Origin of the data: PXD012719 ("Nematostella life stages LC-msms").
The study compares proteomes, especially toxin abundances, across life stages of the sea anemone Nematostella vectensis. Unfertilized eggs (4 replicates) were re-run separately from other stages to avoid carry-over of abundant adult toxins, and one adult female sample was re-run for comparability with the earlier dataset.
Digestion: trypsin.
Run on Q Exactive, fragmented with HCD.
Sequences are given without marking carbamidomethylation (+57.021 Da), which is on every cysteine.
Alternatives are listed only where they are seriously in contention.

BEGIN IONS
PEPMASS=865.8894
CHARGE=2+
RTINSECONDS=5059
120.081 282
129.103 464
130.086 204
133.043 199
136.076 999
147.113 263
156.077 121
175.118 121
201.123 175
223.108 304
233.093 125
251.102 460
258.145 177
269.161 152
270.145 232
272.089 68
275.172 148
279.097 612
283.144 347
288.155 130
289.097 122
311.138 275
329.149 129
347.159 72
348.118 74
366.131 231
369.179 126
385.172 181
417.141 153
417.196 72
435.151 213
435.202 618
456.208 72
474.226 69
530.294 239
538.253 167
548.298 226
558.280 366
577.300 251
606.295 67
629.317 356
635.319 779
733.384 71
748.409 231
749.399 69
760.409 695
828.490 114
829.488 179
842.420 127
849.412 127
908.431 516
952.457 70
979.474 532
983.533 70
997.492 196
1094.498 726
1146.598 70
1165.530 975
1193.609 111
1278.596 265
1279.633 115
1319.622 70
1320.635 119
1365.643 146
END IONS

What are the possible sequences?
YDSSLADACISLCQK, near certain

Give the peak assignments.
136.076 is Y immonium | 1165.530 is y10 | 635.319 is y5 | 1094.498 is y9 | 435.202 is y3 | 279.097 is b2 | 979.474 is y8 | 908.431 is y7 | 129.103 is y1-H2O | 251.102 is a2 | 147.113 is y1 | 270.145 is int. SSL-H2O | 366.131 is b3 | 748.409 is y6 | 435.151 is b4-H2O | 130.086 is y1-NH3 | 133.043 is C(cam) immonium | 258.145 is y2-NH3 | 201.123 is int. SL | 275.172 is y2 | 1365.643 is y12 | 288.155 is int. SSL | 289.097 is int. CQ | 348.118 is b3-H2O

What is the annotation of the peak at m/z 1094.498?
That peak, m/z 1094.498, is y9: the last 9 residues (DACISLCQK), charge 1+.

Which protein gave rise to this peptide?
Leukotriene A(4) hydrolase (NEMVEDRAFT_v1g247046, A7SS27), residues 461 to 475 (not unique: other genes encoding it, 1).

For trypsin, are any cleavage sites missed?
Missed cleavages: none.

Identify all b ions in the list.
b2 and b3.